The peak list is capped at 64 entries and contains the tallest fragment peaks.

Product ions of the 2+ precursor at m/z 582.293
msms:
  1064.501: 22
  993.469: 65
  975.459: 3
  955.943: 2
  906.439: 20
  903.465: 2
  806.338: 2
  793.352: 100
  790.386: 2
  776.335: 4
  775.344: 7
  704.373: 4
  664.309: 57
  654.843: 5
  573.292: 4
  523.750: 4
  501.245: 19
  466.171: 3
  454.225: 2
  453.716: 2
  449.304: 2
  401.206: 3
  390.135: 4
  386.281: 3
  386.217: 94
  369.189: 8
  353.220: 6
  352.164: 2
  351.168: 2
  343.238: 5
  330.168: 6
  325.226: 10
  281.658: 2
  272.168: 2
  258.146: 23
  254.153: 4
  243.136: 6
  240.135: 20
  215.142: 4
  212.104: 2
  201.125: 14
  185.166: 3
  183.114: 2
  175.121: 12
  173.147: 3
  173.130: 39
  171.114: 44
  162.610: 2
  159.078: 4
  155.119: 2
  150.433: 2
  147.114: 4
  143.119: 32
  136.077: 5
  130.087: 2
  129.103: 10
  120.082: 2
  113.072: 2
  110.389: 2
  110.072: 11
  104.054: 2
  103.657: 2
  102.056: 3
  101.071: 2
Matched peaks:
175.12 y(1) +R
386.22 y(3) +PN
501.25 y(4) +D
664.31 y(5) +Y
793.35 y(6) +E
906.44 y(7) +I
993.47 y(8) +S
1064.50 y(9) +A
171.11 b(2) +VA
258.15 b(3) +S
369.19 y(3)-NH3
775.34 y(6)-H2O
975.46 y(8)-H2O
523.75 y(9)-H2O^2+
240.14 b(3)-H2O
353.22 b(4)-H2O
143.12 a(2)
573.29 p-H2O^2+
159.08 int(AS)
173.13 int(SI-CO)
183.11 int(SI-H2O)
201.13 int(SI)
212.10 int(PN)
215.14 int(IE-CO)
243.14 int(IE)
330.17 int(SIE)
401.21 int(ASIE)
102.06 imm. E
136.08 imm. Y
Assignment: VASIEYDPNR
Match confidence: near certain
Mods: none
Calculated monoisotopic mass: 1162.5619 Da
Cleavages seen: 8 of 9
From protein: Large ribosomal subunit protein uL2 (rplB, A0A1M6G831)
Residues: 78-87
Measured neutral mass: 1162.571 Da
Residues the ladder does not order: P8-N9

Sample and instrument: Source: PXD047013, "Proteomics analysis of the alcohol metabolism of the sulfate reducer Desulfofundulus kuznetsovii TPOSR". Organism: Desulfofundulus sp. TPOSR. Proteins were cut into peptides with trypsin. Setup: Orbitrap Exploris 480, HCD.